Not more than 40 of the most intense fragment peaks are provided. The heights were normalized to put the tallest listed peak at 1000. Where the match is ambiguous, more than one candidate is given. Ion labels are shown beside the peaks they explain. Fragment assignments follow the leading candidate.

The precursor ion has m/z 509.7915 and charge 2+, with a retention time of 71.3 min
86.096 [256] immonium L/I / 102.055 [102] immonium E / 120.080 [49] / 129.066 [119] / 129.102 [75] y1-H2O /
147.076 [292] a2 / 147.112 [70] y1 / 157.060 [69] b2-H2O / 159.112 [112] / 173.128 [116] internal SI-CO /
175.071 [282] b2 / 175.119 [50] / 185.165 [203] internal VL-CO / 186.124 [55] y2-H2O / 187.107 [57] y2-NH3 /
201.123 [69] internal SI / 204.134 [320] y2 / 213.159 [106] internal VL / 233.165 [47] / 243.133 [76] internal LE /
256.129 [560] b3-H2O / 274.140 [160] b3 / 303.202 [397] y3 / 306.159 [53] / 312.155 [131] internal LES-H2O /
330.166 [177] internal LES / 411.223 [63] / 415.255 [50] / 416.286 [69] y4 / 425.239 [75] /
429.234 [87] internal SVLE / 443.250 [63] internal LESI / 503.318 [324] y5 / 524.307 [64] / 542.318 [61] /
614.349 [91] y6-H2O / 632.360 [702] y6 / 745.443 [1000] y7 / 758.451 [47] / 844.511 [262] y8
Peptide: SSVLESIVGK (confidence 99%)
PTMs: none; Calculated mass: 1017.5706 Da; Precursor error: -2.1 ppm; Matched intensity: 89%; Cleavages seen: 8 of 9; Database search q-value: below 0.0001; Measured neutral mass: 1017.568 Da; Residues whose order the peaks leave open: none

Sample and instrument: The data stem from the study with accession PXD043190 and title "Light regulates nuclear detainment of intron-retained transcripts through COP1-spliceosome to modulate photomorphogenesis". Derived from Arabidopsis thaliana. Sample conditions: genotype: DCS2 overexpression (YFP tag); treatment: immunoprecipitation bait DCS2 (YFP tag). Protease for the digest: trypsin. Setup: Orbitrap Fusion, HCD.